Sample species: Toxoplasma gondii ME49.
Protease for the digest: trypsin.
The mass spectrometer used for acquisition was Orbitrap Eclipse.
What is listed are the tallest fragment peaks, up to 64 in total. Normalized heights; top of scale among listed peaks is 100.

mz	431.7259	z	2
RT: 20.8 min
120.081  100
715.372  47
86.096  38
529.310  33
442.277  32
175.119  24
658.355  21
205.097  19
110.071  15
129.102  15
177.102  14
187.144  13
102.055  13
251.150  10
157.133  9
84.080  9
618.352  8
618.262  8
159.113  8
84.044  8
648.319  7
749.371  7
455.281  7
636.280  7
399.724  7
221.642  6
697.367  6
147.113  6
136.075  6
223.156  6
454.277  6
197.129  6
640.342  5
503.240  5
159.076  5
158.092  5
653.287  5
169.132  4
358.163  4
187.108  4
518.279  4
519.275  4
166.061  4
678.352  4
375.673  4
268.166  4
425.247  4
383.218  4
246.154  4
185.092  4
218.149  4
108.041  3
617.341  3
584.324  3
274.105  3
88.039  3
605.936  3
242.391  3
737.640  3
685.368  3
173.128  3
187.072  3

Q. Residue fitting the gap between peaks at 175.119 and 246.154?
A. The spacing of 71.035 matches alanine (A), whose residue mass is 71.037.

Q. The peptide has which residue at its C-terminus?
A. Arginine [R].

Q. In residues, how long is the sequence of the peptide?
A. Length: 8 residues.

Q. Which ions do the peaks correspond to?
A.
- y1 +R, 175.119
- y2 +A, 246.154
- y4 +PV, 442.277
- y4^2, 221.642
- y5 +S, 529.310
- y6 +E, 658.355
- y7 +G, 715.372
- b2 +FG, 205.097
- y1-17, 158.092
- y4-17, 425.247
- y6-18, 640.342
- y7-18, 697.367
- a2, 177.102
- internal GE-28, 159.076
- internal PV-28, 169.132
- internal SP, 185.092
- internal GE, 187.072
- internal PV, 197.129
- internal PVA, 268.166
- internal GES, 274.105
- immonium E-18, 84.044
- immonium E, 102.055
- immonium F, 120.081

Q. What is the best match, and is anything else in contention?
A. FGESPVAR (0.99)

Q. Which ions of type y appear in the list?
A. y1, y2, y4, y5, y6 and y7.

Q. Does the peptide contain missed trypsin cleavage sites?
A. Missed cleavages: none.

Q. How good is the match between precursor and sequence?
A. Theoretical m/z 431.7245; mass error +3.2 ppm.